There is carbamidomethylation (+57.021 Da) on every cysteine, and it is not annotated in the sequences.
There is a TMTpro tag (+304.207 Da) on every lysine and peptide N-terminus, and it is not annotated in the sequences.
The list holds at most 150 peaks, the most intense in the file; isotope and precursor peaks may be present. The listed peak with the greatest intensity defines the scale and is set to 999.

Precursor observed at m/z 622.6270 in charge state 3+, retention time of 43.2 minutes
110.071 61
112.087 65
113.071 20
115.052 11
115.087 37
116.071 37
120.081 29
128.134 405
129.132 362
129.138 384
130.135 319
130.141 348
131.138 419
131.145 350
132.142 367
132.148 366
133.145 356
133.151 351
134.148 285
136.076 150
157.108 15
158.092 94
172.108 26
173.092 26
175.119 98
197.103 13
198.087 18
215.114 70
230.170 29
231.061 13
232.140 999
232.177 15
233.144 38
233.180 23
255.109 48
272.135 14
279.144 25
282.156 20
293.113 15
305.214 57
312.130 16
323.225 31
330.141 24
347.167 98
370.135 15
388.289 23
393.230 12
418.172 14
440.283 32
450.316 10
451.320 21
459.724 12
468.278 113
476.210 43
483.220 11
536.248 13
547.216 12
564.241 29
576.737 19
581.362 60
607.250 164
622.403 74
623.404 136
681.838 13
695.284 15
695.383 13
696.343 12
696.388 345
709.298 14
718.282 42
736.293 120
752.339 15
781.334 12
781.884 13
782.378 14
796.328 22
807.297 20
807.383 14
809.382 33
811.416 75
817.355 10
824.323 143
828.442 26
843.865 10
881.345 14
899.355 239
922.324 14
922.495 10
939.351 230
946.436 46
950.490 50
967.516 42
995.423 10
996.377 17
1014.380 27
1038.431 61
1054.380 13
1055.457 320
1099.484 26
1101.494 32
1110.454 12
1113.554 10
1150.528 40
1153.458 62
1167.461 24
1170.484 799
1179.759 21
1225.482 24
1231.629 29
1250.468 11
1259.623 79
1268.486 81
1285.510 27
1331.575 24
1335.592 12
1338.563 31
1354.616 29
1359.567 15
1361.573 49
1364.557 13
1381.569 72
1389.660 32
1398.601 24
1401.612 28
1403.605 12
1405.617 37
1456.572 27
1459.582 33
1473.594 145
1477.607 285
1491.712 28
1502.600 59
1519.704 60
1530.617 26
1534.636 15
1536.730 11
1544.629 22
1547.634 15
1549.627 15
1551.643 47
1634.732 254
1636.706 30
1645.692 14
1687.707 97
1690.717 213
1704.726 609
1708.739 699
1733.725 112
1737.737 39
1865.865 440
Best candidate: YLDDRYEMEDGR (99%)
Monoisotopic mass: 1864.8586 Da | Intensity explained: 68% | Cleavages seen: 11 of 11 | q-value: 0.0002 | Residues the ladder does not order: none
Peaks accounted for: 112.087 = imm. R-NH3, 128.134 = reporter ion, 129.132 = reporter ion, 129.138 = reporter ion, 130.135 = reporter ion, 130.141 = reporter ion, 131.138 = reporter ion, 131.145 = reporter ion, 132.142 = reporter ion, 132.148 = reporter ion, 133.145 = reporter ion, 133.151 = reporter ion, 134.148 = reporter ion, 136.076 = imm. Y, 157.108 = y1-H2O, 158.092 = y1-NH3, 175.119 = y1, 215.114 = y2-NH3, 231.061 = int(DD), 232.140 = y2, 233.144 = y2 isotope, 272.135 = int(DR), 293.113 = int(YE), 305.214 = whole tag, 330.141 = y3-NH3, 347.167 = y3, 440.283 = a1, 468.278 = b1, 476.210 = y4, 564.241 = int(DRYE), 576.737 = y9-H2O 2+, 581.362 = b2, 607.250 = y5, 696.388 = b3, 718.282 = y6-H2O, 736.293 = y6, 811.416 = b4, 881.345 = y7-H2O, 899.355 = y7, 950.490 = b5-NH3, 967.516 = b5, 1038.431 = y8-NH3, 1055.457 = y8, 1113.554 = b6-NH3, 1153.458 = y9-NH3, 1170.484 = y9, 1231.629 = a7, 1259.623 = b7, 1268.486 = y10-NH3, 1285.510 = y10, 1381.569 = y11-NH3, 1398.601 = y11, 1491.712 = a9, 1519.704 = b9, 1634.732 = b10, 1865.865 = precursor

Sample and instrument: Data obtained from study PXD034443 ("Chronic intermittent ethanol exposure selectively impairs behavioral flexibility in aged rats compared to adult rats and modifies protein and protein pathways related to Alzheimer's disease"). Taxonomy: Rattus norvegicus. Sample details: material: hippocampus; time: aged (70 weeks old at start); tmt mix: ethanol gavage and water gavage rats; fraction: 10. Digestion enzyme: trypsin. Instrument used: Q Exactive HF.